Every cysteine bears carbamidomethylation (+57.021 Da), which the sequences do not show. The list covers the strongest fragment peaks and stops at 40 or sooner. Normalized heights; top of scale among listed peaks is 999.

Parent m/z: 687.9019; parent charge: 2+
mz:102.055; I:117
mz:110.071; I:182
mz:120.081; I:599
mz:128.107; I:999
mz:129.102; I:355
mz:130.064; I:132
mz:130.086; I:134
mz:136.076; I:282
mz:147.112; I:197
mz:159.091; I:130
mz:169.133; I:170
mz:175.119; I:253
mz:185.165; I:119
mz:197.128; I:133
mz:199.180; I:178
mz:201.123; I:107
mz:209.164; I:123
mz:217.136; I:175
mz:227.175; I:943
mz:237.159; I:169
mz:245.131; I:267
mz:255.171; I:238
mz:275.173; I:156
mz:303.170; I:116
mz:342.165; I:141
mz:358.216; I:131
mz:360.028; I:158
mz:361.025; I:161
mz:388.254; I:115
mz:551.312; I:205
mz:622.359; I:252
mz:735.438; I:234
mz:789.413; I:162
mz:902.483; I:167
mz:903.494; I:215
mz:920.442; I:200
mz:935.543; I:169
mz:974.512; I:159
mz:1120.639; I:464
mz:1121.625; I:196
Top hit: [+42.0106]-LVGQSIIAYLQK (fair, 70%)
Peak identities: 128.107 = a1; 129.102 = y1-H2O; 130.086 = y1-NH3; 136.076 = imm. Y; 147.112 = y1; 201.123 = int(SI); 227.175 = a2; 237.159 = b2-H2O; 255.171 = b2; 275.173 = y2; 388.254 = y3; 551.312 = y4; 622.359 = y5; 735.438 = y6; 935.543 = y8; 1120.639 = y10

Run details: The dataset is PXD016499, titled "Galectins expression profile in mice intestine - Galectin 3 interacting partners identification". Sample origin: Mus musculus. Sample details: strain: C57BL/6; material: jejunum enterocytes. Enzyme used for proteolysis: trypsin. Method used for fragmentation: HCD.